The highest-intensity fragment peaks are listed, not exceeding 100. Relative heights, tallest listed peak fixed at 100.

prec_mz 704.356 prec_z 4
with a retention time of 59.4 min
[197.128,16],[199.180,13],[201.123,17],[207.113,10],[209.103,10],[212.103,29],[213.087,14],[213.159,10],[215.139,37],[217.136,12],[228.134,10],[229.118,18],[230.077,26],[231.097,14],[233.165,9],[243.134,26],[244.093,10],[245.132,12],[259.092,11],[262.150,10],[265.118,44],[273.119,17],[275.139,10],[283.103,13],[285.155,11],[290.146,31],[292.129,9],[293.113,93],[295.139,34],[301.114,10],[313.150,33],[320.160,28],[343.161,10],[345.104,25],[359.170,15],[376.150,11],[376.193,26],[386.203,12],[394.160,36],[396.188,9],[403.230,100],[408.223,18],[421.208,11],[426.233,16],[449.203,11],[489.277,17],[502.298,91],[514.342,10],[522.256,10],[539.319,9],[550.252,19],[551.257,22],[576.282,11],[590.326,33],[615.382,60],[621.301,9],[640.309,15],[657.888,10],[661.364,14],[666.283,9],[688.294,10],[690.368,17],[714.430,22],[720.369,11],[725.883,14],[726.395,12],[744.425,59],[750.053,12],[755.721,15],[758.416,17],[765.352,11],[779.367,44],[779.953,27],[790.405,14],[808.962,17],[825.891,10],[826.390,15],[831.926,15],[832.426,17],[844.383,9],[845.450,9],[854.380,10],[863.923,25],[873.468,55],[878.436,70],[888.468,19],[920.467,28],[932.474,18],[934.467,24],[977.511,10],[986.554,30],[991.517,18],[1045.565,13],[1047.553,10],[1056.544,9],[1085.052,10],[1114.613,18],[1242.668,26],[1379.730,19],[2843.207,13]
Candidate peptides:
1. GVYETPGGTILM(+15.99)EAHQQLEELVLDR (confidence 99%)
Modifications: oxidation on M12
Monoisotopic mass: 2813.3906 Da
Bonds covered: 17 of 24
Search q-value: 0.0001
Protein: Argininosuccinate synthase (argG, C7GEI5)
Location: 273-297
Observed mass: 2813.395 Da
What each peak is:
212.10: internal-PGG
273.12: y2-NH3
290.15: y2
313.15: internal-TPGG
320.16: b3
376.15: internal-YET-H2O
386.20: y3-NH3
394.16: internal-YET
403.23: y3
421.21: a4
426.23: internal-PGGTI
449.20: b4
502.30: y4
522.26: a5
539.32: internal-PGGTIL
550.25: b5
576.28: y14+++
615.38: y5
690.37: y11++
725.88: y12++
744.43: y6
755.72: y20+++
790.41: y13++
831.93: y14-CH4SO++
832.43: y22+++
844.38: b9-H2O
863.92: y14++
873.47: y7
888.47: y15-CH4SO++
920.47: y15++
986.55: y8
1114.61: y9
1242.67: y10
1379.73: y11

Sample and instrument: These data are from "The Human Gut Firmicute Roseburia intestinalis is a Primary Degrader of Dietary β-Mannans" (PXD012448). Derived from Roseburia intestinalis L1-82. The sample: strain: L1-82; genome: PRJNA30005; medium: YCFA with 0.5% glucose; time: mid-exponential phase. Digestion was done with trypsin. Mass spectrometer Q Exactive, fragmentation HCD.